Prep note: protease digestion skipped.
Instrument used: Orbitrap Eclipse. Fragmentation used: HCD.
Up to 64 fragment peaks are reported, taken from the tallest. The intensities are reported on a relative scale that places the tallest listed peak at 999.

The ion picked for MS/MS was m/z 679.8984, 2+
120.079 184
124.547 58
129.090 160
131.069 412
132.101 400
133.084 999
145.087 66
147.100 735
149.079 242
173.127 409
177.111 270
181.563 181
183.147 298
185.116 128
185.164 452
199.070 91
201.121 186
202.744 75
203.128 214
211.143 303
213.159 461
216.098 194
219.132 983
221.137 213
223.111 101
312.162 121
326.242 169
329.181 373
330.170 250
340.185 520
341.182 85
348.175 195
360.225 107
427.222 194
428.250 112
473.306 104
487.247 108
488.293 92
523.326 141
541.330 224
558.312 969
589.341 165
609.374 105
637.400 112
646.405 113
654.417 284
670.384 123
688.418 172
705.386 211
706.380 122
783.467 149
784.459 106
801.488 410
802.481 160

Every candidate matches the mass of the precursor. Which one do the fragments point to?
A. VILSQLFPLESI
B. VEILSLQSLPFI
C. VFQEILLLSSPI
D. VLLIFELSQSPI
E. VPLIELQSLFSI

A, peptide VILSQLFPLESI.

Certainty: 99%
Fragment annotation:
219.132 → y2
558.312 → y5
340.185 → int(PLE)
213.159 → b2
185.164 → a2
801.488 → b7
132.101 → y1
329.181 → int(LSQ)
211.143 → int(PL)
183.147 → int(PL-CO)
654.417 → b6
330.170 → y3-H2O
541.330 → b5
705.386 → y6
348.175 → y3
216.098 → int(SQ)
201.121 → y2-H2O
120.079 → immonium F
326.242 → b3
783.467 → b7-H2O
523.326 → b5-H2O
784.459 → b7-NH3